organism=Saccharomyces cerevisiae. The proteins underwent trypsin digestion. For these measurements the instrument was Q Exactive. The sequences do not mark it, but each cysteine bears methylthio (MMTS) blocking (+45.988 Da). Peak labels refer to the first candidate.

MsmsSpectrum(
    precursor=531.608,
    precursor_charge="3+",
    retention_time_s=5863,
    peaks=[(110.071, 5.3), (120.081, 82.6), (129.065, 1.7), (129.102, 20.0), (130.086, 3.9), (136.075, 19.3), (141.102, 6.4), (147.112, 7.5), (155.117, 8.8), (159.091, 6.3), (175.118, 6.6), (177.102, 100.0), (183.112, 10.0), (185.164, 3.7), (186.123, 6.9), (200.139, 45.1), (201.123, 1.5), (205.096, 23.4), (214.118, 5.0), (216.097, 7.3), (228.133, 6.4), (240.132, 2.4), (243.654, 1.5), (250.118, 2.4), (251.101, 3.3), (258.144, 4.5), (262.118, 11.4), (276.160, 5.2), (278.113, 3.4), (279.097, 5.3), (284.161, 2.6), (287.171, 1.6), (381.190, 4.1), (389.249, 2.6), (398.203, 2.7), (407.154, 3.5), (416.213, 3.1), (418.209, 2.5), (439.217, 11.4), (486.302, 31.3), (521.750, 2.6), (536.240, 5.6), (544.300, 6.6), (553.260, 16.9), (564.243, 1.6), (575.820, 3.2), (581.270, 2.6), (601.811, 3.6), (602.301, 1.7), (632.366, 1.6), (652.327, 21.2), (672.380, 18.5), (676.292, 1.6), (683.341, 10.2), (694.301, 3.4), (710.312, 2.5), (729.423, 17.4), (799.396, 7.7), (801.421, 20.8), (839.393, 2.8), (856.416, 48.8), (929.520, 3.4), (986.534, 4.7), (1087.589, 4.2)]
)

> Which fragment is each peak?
{"175.118": "y1 +R", "389.249": "y3 +IT", "486.302": "y4 +P", "243.654": "y4^2+", "672.380": "y5 +W", "801.421": "y6 +E", "929.520": "y7 +K", "986.534": "y8 +G", "1087.589": "y9 +T", "544.300": "y9^2+", "601.811": "y10^2+ +D", "683.341": "y11^2+ +Y", "228.133": "b2 +NI", "186.123": "y3-H2O^2+", "200.139": "a2", "287.171": "int TGK", "416.213": "int TGKE", "136.075": "immonium Y", "159.091": "immonium W"}

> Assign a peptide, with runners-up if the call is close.
NIYDTGKEWPITR
Assignment confidence: confident, 99%
Likely co-fragmented peptide: GFGFVNYEK, charge 2, m/z 530.76; its peaks: y1 147.112, b2 205.096, b3 262.118, y3 439.217, y4 553.260, y5 652.327, y6 799.396, y7 856.416